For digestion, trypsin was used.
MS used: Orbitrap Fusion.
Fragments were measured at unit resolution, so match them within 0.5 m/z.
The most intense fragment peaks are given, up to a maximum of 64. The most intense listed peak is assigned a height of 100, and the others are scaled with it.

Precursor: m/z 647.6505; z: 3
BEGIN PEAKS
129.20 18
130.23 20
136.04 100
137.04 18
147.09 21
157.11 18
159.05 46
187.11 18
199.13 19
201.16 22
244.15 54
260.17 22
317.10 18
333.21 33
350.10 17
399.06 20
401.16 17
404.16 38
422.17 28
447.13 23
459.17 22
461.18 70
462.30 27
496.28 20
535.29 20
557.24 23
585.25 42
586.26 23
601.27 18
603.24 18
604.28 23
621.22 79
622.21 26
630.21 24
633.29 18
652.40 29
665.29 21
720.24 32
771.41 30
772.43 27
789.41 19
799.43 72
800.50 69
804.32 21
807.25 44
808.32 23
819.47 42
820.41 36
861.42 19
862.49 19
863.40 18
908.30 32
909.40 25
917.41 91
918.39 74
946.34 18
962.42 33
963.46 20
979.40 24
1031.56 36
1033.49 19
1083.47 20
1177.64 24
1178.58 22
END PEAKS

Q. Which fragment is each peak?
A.
y(1) +K	147.09
y(3) +PC[+57.0215]	404.16
y(4) +G	461.18
y(5) +C[+57.0215]	621.22
y(6) +W	807.25
y(7) +T	908.30
y(8) +A	979.40
b(6)	652.40
b(7) +F	799.43
b(8) +Y	962.42
b(9) +A	1033.49
y(5)-H2O	603.24
a(7)	771.41
Y immonium	136.04
W immonium	159.05
y(4) isotope	462.30
y(5) isotope	622.21
y(6) isotope	808.32
b(8) isotope	963.46

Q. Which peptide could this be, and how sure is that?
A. KPVLVDFYATWC[+57.0215]GPC[+57.0215]K 0.99

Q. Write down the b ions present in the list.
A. b6, b7, b8 and b9.